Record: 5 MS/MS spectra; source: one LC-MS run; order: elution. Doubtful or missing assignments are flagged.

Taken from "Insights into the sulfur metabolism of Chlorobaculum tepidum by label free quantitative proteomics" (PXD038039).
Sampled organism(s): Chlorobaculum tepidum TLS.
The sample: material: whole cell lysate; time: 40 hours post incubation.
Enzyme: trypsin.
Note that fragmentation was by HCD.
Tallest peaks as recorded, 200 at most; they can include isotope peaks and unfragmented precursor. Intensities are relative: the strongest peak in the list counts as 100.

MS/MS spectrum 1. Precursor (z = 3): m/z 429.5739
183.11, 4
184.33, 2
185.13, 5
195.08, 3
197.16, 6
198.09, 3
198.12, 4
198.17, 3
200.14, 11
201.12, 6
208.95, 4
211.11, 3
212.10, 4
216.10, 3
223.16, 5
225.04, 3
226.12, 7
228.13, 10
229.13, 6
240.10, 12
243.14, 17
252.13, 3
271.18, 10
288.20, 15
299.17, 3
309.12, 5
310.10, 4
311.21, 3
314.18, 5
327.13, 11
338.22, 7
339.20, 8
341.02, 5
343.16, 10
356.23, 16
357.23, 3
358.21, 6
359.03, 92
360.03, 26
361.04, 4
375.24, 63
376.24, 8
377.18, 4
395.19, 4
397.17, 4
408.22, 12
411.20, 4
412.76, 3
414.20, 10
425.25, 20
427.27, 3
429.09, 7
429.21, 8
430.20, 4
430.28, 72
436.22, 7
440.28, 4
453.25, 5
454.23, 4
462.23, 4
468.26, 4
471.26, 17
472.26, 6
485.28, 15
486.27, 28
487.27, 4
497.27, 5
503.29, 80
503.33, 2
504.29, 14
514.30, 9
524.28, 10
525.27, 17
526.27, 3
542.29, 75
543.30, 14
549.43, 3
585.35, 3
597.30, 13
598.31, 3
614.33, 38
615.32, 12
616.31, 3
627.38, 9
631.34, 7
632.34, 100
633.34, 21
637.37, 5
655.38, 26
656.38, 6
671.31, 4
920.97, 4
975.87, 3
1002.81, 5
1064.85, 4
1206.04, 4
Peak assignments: 288.20 is y(2) +IR | 375.24 is y(3) +S | 503.29 is y(4) +Q | 632.34 is y(5) +E | 243.14 is b(2) +KN | 356.23 is b(3) +L | 471.26 is b(4) +D | 542.29 is b(5) +A | 655.38 is b(6) +I | 271.18 is y(2)-NH3 | 358.21 is y(3)-NH3 | 485.28 is y(4)-H2O | 486.27 is y(4)-NH3 | 614.33 is y(5)-H2O | 226.12 is b(2)-NH3 | 338.22 is b(3)-H2O | 339.20 is b(3)-NH3 | 453.25 is b(4)-H2O | 454.23 is b(4)-NH3 | 524.28 is b(5)-H2O | 525.27 is b(5)-NH3 | 637.37 is b(6)-H2O | 514.30 is a(5) | 627.38 is a(6) | 183.11 is int SI-H2O | 185.13 is int AI | 198.09 is int QS-H2O | 200.14 is int NL-CO | 201.12 is int SI | 216.10 is int QS | 228.13 is int NL | 343.16 is int NLD | 414.20 is int NLDA | 357.23 is b(3) 13C | 376.24 is y(3) 13C | 472.26 is b(4) 13C | 487.27 is y(4)-NH3 13C | 504.29 is y(4) 13C | 526.27 is b(5)-NH3 13C | 543.30 is b(5) 13C | 633.34 is y(5) 13C | 656.38 is b(6) 13C
Proposed peptide: KNLDAIEQSIR, 0.99
Cleavages seen: 8 of 10 | Protein: LipD protein, putative (CT2049, Q8KAV2) | Protein's organism: Chlorobaculum tepidum | Order taken from the database: K1-N2, I10-R11

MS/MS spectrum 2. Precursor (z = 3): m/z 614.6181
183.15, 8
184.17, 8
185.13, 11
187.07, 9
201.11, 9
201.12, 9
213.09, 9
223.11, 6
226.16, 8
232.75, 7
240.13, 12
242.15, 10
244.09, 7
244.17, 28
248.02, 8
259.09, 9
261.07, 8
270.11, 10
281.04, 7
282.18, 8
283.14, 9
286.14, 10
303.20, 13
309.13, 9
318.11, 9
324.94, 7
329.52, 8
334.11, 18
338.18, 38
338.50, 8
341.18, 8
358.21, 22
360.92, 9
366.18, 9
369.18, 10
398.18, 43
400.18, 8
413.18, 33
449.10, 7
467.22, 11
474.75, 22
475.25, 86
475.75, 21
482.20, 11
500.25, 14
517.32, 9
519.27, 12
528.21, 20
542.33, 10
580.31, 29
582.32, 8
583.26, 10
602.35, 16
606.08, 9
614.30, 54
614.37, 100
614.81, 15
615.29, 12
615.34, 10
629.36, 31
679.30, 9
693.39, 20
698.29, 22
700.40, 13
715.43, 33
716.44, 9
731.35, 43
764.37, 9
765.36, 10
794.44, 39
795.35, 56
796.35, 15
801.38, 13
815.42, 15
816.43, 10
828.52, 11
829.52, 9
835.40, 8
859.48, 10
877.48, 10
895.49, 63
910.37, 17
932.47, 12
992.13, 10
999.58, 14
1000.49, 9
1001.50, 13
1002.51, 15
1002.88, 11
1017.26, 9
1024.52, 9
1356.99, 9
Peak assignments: 583.26 is y(4) | 698.29 is y(5) +D | 795.35 is y(6) +P | 398.18 is y(6)(2+) | 910.37 is y(7) +D | 932.47 is b(8) | 519.27 is y(4)-CH4SO | 731.35 is y(6)-CH4SO | 366.18 is y(6)-CH4SO(2+) | 240.13 is b(2)-H2O | 801.38 is b(7)-H2O | 796.35 is y(6) 13C
Proposed peptide: EKVEEFGIDPDNM[+15.9949]FR, 0.90
Cleavages seen: 4 of 14 | Protein: Glucose-6-phosphate isomerase (pgi, Q8KDQ7) | Protein's organism: Chlorobaculum tepidum | Order taken from the database: E1-I8, N12-R15
Further peaks fit a co-eluting peptide: DAM[+15.9949]TTLLEYR [z=2] - 187.07 is b(2) | 334.11 is b(3) | 338.18 is y(2) | 467.22 is y(3) | 580.31 is y(4) | 693.39 is y(5) | 794.44 is y(6) | 895.49 is y(7)

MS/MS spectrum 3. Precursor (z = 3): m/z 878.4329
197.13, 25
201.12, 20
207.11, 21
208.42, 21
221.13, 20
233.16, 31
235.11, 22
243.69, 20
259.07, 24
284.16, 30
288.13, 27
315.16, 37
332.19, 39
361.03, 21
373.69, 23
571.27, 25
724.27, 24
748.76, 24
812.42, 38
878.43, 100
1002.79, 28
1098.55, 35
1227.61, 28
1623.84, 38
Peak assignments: 332.19 is y(3) +QGK | 1098.55 is y(11) | 1227.61 is y(12) +E | 1623.84 is y(16) | 812.42 is y(16)(2+) | 315.16 is y(3)-NH3 | 288.13 is b(3)-H2O | 878.43 is parent(3+) | 284.16 is int PVS
Proposed peptide: GTFSDLEM[+15.9949]LPVSIEHDGSSVALQGK, 0.60; other, 0.40

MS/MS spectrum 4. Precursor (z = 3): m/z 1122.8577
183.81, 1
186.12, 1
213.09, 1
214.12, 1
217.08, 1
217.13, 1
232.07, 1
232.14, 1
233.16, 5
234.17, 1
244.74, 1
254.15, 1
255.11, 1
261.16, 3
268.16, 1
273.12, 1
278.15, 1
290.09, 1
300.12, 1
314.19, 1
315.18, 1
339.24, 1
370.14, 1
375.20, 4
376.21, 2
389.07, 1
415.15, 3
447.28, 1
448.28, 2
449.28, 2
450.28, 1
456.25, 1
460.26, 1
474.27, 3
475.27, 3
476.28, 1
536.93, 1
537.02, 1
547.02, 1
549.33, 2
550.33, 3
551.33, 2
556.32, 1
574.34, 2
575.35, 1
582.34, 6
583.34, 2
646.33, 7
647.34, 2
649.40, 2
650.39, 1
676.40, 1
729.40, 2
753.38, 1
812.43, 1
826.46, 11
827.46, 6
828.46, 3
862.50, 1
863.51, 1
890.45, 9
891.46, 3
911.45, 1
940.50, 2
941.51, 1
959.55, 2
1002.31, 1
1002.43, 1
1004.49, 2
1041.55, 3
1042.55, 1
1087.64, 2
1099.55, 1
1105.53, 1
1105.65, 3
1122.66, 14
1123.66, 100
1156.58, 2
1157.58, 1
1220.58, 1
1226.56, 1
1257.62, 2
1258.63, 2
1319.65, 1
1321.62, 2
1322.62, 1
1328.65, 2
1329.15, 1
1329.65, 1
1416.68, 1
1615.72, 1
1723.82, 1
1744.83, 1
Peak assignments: 232.14 is y(2) +GR | 646.33 is y(6) | 890.45 is y(8) +PF | 1004.49 is y(9) +N | 1220.58 is y(11) +DT | 1321.62 is y(12) +T | 261.16 is b(2) +FL | 375.20 is b(3) +N | 1744.83 is b(16) | 315.18 is y(3)-CH4SO | 582.34 is y(6)-CH4SO | 729.40 is y(7)-CH4SO | 826.46 is y(8)-CH4SO | 940.50 is y(9)-CH4SO | 1041.55 is y(10)-CH4SO | 1156.58 is y(11)-CH4SO | 1257.62 is y(12)-CH4SO | 233.16 is a(2) | 255.11 is int NGT-H2O | 268.16 is int PAV | 273.12 is int NGT | 300.12 is int DPS | 339.24 is int PLK | 415.15 is int DPSD | 234.17 is a(2) 13C | 376.21 is b(3) 13C | 583.34 is y(6)-CH4SO 13C | 647.34 is y(6) 13C | 827.46 is y(8)-CH4SO 13C | 828.46 is y(8)-CH4SO 13C2 | 891.46 is y(8) 13C | 941.51 is y(9)-CH4SO 13C | 1042.55 is y(10)-CH4SO 13C | 1157.58 is y(11)-CH4SO 13C | 1258.63 is y(12)-CH4SO 13C | 1322.62 is y(12) 13C
Proposed peptide: FLNGTDPSDDPLKSAWETATDTNPFPAVM[+15.9949]GR, 0.90
Cleavages seen: 9 of 30 | Order taken from the database: F1-L2, G4-W16, E17-A19, D21-T22, P24-F25, P26-M29, G30-R31

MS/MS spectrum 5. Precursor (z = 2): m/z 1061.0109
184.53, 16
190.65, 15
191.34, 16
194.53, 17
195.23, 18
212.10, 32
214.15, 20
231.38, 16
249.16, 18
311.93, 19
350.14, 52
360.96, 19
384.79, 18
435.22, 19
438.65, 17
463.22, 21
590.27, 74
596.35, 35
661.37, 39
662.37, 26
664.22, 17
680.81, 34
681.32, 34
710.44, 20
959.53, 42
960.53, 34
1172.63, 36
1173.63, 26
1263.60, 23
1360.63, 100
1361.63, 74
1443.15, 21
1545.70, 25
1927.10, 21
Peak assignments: 590.27 is y(5) | 1360.63 is y(12) | 680.81 is y(12)(2+) | 1545.70 is y(14) +AN | 350.14 is b(3) +ADY | 463.22 is b(4) +I | 435.22 is a(4) | 681.32 is y(12)(2+) 13C | 1361.63 is y(12) 13C
Proposed peptide: ADYILANPPFNISDWGGDR, 0.90
Cleavages seen: 5 of 18 | Protein: site-specific DNA-methyltransferase (adenine-specific) (hsdM-1, Q8KEL3) | Protein's organism: Chlorobaculum tepidum | Order taken from the database: A1-Y3, A6-N7, P8-D14, W15-R19